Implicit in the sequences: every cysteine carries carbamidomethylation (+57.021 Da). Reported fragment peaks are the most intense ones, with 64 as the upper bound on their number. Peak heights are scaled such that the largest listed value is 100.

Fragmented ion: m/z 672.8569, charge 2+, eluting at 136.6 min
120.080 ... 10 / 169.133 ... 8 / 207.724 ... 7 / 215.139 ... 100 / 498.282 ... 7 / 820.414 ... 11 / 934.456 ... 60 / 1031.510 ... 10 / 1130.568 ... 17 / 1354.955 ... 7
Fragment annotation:
215.139 → y2
934.456 → b8
1130.568 → b10
820.414 → b7
120.080 → imm F
1031.510 → b9
Candidate sequences:
#1 FAGLHFFNPVPV (0.90)
Formula: C68H93N15O14; Theoretical neutral mass: 1343.7026 Da; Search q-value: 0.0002; Protein's organism: Homo sapiens; Specificity: one end was not made by the enzyme

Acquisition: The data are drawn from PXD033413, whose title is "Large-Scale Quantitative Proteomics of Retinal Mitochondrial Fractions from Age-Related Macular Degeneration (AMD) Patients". organism=Homo sapiens. Conditions of this sample: material: retinal pigment epithelium, organelle-enriched fraction; clinical group: no AMD (Minnesota Grading System stage 1). Proteolytic enzyme: trypsin. Tandem mass spectra were obtained on Orbitrap Fusion Lumos.